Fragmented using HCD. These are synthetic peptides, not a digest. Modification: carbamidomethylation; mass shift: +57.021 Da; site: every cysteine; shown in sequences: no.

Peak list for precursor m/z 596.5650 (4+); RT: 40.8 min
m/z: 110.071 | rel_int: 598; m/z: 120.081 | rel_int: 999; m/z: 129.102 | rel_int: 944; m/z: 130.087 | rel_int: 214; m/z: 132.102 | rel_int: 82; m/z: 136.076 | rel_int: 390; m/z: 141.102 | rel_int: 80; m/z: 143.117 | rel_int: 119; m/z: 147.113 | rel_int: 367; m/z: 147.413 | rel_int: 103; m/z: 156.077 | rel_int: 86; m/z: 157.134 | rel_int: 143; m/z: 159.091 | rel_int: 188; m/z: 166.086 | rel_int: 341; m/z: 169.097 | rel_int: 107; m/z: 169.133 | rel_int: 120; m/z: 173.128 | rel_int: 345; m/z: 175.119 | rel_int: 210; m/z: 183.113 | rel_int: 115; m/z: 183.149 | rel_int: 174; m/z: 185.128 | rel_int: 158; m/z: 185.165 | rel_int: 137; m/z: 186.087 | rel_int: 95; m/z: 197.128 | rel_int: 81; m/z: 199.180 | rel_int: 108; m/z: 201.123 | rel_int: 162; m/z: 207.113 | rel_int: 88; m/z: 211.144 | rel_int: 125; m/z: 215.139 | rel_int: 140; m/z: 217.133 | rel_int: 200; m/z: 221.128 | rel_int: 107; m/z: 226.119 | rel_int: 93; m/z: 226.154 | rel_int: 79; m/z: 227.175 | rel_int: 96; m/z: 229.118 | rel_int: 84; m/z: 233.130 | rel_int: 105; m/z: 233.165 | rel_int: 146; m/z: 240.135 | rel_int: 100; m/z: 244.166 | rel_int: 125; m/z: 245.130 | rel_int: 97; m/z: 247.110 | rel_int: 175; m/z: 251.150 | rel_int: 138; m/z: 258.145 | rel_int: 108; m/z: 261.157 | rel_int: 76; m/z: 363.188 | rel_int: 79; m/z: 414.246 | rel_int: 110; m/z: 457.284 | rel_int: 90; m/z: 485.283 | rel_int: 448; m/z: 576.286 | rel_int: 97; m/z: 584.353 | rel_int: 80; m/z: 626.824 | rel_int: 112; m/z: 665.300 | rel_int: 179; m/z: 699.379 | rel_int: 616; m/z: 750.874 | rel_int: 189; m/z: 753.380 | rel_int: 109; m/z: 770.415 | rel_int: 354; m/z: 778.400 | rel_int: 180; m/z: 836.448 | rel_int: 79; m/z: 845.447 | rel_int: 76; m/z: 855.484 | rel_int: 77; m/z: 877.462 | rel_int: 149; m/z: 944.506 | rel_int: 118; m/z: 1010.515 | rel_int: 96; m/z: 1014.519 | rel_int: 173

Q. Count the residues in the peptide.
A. The peptide has 22 residues.

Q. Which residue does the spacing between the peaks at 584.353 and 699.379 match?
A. Taking the difference yields 115.026, in agreement with aspartate (D), residue mass 115.027.

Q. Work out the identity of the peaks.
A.
  147.11 y1 +K
  363.19 y3 +TD
  778.40 y7
  877.46 y8 +V
  1014.52 y9 +H
  626.82 y11^2 +TH
  750.87 y13^2 +TF
  414.25 b4
  485.28 b5 +A
  584.35 b6 +V
  699.38 b7 +D
  770.42 b8 +A
  129.10 y1-H2O
  130.09 y1-NH3
  157.13 internal-IA-CO
  173.13 internal-IS-CO
  183.11 internal-IS-H2O
  185.13 internal-IA
  197.13 internal-LT-H2O
  201.12 internal-IS
  215.14 internal-LT
  110.07 immonium H
  120.08 immonium F

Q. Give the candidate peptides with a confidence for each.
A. SRGIAVDALTFTHHVISNTTDK
Estimated confidence: 99%